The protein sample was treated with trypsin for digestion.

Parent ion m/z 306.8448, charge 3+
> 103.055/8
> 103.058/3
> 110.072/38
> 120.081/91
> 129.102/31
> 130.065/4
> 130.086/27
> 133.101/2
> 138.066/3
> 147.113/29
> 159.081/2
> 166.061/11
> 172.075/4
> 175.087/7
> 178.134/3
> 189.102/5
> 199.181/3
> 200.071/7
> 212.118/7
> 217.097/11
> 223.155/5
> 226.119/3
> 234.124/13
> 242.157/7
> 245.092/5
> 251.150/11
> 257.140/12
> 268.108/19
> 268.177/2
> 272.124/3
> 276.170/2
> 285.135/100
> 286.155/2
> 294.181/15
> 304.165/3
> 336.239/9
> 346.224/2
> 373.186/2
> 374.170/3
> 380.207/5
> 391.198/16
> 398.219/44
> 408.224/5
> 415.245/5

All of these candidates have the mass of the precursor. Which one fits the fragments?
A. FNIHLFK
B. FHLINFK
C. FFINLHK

B. A count of matched b and y ions gives 2 for A, 5 for B and 2 for C.

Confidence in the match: near certain, 98%
Assigned peaks: {"147.113": "y(1)", "294.181": "y(2)", "408.224": "y(3)", "285.135": "b(2)", "398.219": "b(3)", "129.102": "y(1)-H2O", "130.086": "y(1)-NH3", "276.170": "y(2)-H2O", "391.198": "y(3)-NH3", "380.207": "b(3)-H2O", "257.140": "a(2)", "223.155": "HL-CO internal", "251.150": "HL internal", "110.072": "imm H", "120.081": "imm F"}